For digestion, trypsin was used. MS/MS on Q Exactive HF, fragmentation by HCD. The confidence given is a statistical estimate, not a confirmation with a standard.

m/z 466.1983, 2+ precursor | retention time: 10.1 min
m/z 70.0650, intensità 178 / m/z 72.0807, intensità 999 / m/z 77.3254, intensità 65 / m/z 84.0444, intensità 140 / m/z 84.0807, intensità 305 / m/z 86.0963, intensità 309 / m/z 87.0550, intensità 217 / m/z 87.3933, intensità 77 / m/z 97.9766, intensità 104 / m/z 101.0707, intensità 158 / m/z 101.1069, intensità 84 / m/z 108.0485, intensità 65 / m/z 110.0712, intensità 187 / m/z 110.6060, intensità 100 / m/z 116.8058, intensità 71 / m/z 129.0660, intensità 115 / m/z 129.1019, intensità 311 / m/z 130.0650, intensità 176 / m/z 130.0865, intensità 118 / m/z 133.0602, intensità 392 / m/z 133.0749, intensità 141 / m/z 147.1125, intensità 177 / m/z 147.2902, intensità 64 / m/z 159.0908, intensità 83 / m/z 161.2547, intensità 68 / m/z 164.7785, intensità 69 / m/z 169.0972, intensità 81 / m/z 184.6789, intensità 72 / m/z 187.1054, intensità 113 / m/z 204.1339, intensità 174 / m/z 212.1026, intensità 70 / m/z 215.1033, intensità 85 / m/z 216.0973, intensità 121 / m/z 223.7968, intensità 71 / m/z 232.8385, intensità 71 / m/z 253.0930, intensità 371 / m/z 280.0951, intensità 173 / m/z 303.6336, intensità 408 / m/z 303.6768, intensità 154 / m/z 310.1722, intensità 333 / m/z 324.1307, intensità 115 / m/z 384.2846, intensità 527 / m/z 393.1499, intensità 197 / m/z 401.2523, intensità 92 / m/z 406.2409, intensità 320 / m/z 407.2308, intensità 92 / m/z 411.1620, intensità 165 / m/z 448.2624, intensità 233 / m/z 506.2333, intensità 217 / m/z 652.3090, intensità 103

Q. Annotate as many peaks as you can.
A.
- 133.0602: y1 +N
- 280.0951: y2 +M(+15.99)
- 253.0930: b2 +DH
- 324.1307: b3 +A
- 411.1620: b4 +S
- 652.3090: b6 +IQ
- 216.0973: y2-CH4SO
- 393.1499: b4-H2O
- 506.2333: b5-H2O
- 84.0444: imm. Q-NH3
- 86.0963: imm. L/I
- 87.0550: imm. N
- 101.0707: imm. Q
- 110.0712: imm. H

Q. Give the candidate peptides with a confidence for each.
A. DHASIQM(+15.99)N
Match confidence: 0.99

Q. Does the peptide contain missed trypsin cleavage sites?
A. None present.